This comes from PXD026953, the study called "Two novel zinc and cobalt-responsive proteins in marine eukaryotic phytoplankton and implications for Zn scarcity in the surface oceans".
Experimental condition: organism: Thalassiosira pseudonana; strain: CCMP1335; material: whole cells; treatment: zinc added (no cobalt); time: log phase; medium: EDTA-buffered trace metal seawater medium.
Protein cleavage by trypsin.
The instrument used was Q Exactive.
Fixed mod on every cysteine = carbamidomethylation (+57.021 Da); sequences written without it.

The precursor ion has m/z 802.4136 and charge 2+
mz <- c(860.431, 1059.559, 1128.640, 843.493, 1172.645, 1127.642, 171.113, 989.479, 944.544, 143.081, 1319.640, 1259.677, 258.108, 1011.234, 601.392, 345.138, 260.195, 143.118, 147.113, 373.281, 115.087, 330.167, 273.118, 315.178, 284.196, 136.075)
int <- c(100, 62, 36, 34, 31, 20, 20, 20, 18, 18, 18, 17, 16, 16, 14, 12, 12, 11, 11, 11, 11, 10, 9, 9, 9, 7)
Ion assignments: 147.113 [y1], 260.195 [y2], 373.281 [y3], 601.392 [y5], 843.493 [y8], 944.544 [y9], 1059.559 [y10], 1172.645 [y11], 1259.677 [y12], 143.081 [b2], 258.108 [b3], 345.138 [b4], 115.087 [a2], 273.118 [internal TNG], 330.167 [internal LDT]
Best candidate: AADSSLDTNGALDILK 0.99
Calculated monoisotopic mass: 1602.8101 Da
Precursor error: +1.6 ppm
Intensity explained: 52%
Cleavages seen: 11 of 15
Residues whose order the peaks leave open: N9-A11, L12-D13